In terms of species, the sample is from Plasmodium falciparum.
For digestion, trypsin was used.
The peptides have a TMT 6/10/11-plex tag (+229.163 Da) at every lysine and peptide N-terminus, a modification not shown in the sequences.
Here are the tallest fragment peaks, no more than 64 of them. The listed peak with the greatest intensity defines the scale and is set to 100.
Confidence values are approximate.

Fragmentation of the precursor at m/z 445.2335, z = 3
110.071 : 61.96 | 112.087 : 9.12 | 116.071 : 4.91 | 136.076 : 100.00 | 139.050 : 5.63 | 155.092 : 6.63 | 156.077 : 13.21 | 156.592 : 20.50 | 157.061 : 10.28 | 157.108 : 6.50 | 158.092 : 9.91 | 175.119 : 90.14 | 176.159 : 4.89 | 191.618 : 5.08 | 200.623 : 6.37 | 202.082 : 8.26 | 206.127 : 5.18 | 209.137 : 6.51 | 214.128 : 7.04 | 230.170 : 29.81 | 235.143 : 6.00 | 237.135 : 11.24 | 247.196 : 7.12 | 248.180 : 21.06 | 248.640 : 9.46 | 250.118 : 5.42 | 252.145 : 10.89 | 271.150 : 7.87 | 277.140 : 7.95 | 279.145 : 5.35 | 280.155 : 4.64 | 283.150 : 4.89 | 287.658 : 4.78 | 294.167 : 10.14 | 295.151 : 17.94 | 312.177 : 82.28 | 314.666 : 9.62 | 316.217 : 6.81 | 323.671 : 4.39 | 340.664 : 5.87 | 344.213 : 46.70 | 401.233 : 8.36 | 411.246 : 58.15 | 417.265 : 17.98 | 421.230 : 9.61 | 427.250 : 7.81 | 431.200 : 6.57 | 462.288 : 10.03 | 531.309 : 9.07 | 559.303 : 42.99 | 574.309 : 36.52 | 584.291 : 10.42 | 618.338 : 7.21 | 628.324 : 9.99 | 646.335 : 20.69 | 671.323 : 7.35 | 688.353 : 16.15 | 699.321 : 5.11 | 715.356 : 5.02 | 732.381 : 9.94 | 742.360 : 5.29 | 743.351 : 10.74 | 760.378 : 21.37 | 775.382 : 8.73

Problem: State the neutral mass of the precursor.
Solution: 1332.679 Da; that is (m/z − 1.00728) times 3.

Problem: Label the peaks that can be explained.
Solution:
y1 +R	175.119
y2 +H	312.177
y2²⁺	156.592
y3 +V	411.246
y3²⁺	206.127
y4 +Y	574.309
y4²⁺	287.658
y5 +N	688.353
y6 +S	775.382
b1 +N	344.213
b3 +TN	559.303
b4 +S	646.335
b5 +N	760.378
y1-H2O	157.108
y1-NH3	158.092
y2-H2O	294.167
y2-NH3	295.151
y4-NH3²⁺	279.145
y5-NH3	671.323
b2-H2O	427.250
b4-H2O	628.324
b5-H2O	742.360
b5-NH3	743.351
a1	316.217
a2	417.265
a3	531.309
a4	618.338
a5	732.381
int(NS)	202.082
int(VH)	237.135
Imm-H	110.071
Imm-R-NH3	112.087
Imm-Y	136.076
tag ion	230.170

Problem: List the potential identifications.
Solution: NTNSNYVHR, probability 99%